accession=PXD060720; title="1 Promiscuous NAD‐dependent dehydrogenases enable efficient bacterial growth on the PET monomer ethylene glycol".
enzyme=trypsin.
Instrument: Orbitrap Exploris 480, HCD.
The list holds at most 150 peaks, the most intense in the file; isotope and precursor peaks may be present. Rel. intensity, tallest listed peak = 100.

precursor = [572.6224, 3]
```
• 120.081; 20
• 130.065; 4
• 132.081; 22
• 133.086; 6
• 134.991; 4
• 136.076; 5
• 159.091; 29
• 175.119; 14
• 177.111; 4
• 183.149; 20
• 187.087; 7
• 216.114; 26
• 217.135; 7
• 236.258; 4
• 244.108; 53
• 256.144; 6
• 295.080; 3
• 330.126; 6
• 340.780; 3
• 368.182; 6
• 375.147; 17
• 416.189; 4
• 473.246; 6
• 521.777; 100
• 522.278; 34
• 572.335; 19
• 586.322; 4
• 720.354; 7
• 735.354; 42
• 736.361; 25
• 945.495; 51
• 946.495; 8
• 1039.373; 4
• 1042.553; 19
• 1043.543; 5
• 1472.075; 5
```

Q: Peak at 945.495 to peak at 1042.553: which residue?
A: The residue matching the gap of 97.058 is proline (P), residue mass 97.053.

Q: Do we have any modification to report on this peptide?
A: None.

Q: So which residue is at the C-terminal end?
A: Arginine (R)

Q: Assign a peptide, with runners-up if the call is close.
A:
1. GWMLWPPIPYHYR 0.99

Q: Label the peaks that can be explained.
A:
- 136.076: immonium Y
- 159.091: immonium W
- 175.119: y1
- 216.114: a2
- 244.108: b2
- 368.182: y5^2
- 375.147: b3
- 473.246: y7^2
- 521.777: y8^2
- 522.278: y8^2 M+1
- 735.354: y5
- 736.361: y5 M+1
- 945.495: y7
- 946.495: y7 M+1
- 1042.553: y8

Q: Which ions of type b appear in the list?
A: b2 and b3.

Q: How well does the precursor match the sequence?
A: From the calculated m/z, 572.6220, an error of +0.7 ppm follows.